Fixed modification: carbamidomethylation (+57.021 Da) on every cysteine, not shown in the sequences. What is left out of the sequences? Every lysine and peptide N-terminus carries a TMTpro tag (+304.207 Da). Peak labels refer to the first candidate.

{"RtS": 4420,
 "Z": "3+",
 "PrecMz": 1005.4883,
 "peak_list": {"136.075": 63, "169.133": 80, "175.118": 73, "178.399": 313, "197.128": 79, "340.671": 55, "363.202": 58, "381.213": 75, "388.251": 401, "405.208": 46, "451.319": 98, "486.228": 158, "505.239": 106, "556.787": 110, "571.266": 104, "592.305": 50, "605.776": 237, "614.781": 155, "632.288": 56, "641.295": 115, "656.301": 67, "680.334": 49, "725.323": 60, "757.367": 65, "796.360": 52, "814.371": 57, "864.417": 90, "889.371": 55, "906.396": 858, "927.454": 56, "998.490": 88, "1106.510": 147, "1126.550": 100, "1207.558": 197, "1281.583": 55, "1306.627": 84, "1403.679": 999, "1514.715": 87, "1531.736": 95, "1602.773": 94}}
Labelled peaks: 1403.679 y13 | 906.396 y8 | 1207.558 y11 | 486.228 b1 | 1106.510 y10 | 1531.736 y14 | 1602.773 y15 | 864.417 b5 | 1514.715 y14-NH3 | 1306.627 y12 | 169.133 int PV-CO | 197.128 int PV | 175.118 y1 | 656.301 int PPPSYN | 757.367 y14-H2O++ | 136.075 Y immonium | 889.371 y8-NH3 | 1281.583 b9-H2O | 680.334 b3 | 405.208 y3
Likeliest peptide: T[Phospho]PPPSYNSALAQPVTTVPSMGETER
Confidence: confident
Calculated monoisotopic mass: 3013.4429 Da; Backbone bonds with an ion: 12 of 24; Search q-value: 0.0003; Protein match: UV radiation resistance-associated gene protein (UVRAG, Q9P2Y5); Protein positions: 518-542

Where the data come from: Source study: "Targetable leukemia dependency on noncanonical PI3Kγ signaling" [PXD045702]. Biological source: Homo sapiens. The study examines the dependency of acute leukemia cells on noncanonical PI3Kγ signaling, including PAK1 as a substrate, and the effects of the PI3Kγ inhibitor eganelisib. These runs are two injections of one TMTpro-18plex multiplexed phosphopeptide-enriched sample, so the conditions are mixed within each run. Sample conditions: extract: phosphopeptide enrichment (Fe-NTA). Proteolysis was carried out with trypsin. MS instrument: Orbitrap Fusion Lumos | fragmentation: HCD.